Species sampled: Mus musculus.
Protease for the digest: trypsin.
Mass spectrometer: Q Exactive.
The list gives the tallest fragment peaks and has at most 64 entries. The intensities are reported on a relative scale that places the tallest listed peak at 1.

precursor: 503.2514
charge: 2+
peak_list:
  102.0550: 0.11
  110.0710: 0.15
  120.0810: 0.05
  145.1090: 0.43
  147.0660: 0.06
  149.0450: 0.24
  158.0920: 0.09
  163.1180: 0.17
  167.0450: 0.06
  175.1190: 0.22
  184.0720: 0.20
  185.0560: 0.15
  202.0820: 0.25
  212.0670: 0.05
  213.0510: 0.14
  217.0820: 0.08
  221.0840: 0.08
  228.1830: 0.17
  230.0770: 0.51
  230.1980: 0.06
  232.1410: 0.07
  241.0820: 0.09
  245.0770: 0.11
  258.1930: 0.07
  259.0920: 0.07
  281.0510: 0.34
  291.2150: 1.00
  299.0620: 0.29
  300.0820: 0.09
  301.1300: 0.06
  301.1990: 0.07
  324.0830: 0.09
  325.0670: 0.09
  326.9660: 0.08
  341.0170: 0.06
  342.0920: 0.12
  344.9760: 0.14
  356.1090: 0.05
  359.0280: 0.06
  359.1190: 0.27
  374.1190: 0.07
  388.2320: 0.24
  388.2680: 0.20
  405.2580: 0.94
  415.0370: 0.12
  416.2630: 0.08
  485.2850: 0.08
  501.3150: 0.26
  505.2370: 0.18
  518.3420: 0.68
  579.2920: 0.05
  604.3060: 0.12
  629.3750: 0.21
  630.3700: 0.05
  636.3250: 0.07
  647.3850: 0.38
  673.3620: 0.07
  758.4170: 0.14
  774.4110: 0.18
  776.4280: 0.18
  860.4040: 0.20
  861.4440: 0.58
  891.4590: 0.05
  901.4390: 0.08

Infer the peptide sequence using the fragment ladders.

Charge 2+ and m/z 503.2514 put the neutral mass of the precursor at 1004.488 Da.

y ladder (C-terminus first), start = water + proton (19.018):
y1 291.2150: +272.1972 = K(+144.10)
y2 405.2580: +114.0430 = N
y3 518.3420: +113.0840 = L/I
y4 647.3850: +129.0430 = E
y5 776.4280: +129.0430 = E
y6 891.4590: +115.0310 = D
Last y -> MH+ (whole peptide): 114.04 = N

b ladder, starting at 1.007 for a proton, read from the N-terminus:
b2 230.0770: +229.0697 = a gap that may be D + N (this step gives no order)
b3 359.1190: +129.0420 = E

It matches NDEELNK(+144.10), which is 1004.490 Da by calculation. These steps cannot tell L from I.

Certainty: 99%
Ion assignments: 291.2150 (y1) | 405.2580 (y2) | 518.3420 (y3) | 647.3850 (y4) | 776.4280 (y5) | 891.4590 (y6) | 230.0770 (b2) | 359.1190 (b3) | 388.2320 (y2-NH3) | 501.3150 (y3-NH3) | 629.3750 (y4-H2O) | 758.4170 (y5-H2O) | 212.0670 (b2-H2O) | 213.0510 (b2-NH3) | 342.0920 (b3-NH3) | 202.0820 (a2) | 217.0820 (int. DE-CO) | 241.0820 (int. EE-H2O) | 245.0770 (int. DE) | 259.0920 (int. EE) | 356.1090 (int. DEE-H2O) | 374.1190 (int. DEE) | 102.0550 (Imm-E) | 145.1090 (tag ion)